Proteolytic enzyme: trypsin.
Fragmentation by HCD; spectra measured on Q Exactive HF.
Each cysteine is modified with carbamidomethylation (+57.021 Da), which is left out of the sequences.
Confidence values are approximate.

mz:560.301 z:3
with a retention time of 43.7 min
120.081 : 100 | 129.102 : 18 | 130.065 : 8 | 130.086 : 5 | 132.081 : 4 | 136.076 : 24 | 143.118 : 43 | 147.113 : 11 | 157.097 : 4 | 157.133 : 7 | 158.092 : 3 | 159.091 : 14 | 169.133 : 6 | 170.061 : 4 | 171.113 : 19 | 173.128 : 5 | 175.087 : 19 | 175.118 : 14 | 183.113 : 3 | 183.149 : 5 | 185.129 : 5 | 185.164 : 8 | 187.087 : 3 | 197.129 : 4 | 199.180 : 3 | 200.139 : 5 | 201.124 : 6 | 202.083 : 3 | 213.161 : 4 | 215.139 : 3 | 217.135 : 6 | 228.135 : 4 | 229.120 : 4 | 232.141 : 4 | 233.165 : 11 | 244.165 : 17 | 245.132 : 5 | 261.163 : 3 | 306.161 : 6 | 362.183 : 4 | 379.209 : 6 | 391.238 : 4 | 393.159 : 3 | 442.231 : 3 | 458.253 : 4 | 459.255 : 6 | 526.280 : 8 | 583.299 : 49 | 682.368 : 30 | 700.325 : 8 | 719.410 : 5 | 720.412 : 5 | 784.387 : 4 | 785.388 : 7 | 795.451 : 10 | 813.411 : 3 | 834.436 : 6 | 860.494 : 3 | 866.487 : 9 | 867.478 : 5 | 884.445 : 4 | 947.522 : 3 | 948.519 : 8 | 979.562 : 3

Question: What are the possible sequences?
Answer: AVNSAQELAIVGFFGR
Match confidence: firm
Other possibilities: -

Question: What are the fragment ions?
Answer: 175.118 -> y1 +R | 232.141 -> y2 +G | 379.209 -> y3 +F | 526.280 -> y4 +F | 583.299 -> y5 +G | 682.368 -> y6 +V | 795.451 -> y7 +I | 866.487 -> y8 +A | 979.562 -> y9 +L | 171.113 -> b2 +AV | 700.325 -> b7 | 813.411 -> b8 +L | 884.445 -> b9 +A | 158.092 -> y1-NH3 | 362.183 -> y3-NH3 | 143.118 -> a2 | 129.102 -> int. VG-CO | 157.097 -> int. VG | 157.133 -> int. LA-CO | 185.129 -> int. LA | 185.164 -> int. IV-CO | 202.083 -> int. NS | 213.161 -> int. IV | 442.231 -> int. AQEL | 120.081 -> imm(F)

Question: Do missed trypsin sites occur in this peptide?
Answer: Missed sites: 0.

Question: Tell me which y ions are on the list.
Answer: y1, y2, y3, y4, y5, y6, y7, y8 and y9.

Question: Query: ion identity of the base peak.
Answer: The peak at m/z 120.081 is assigned to imm(F), which represents the immonium ion of phenylalanine.

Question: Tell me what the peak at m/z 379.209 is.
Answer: The peak at m/z 379.209 is the ion y3, which here means the last 3 residues (FGR), charge 1+.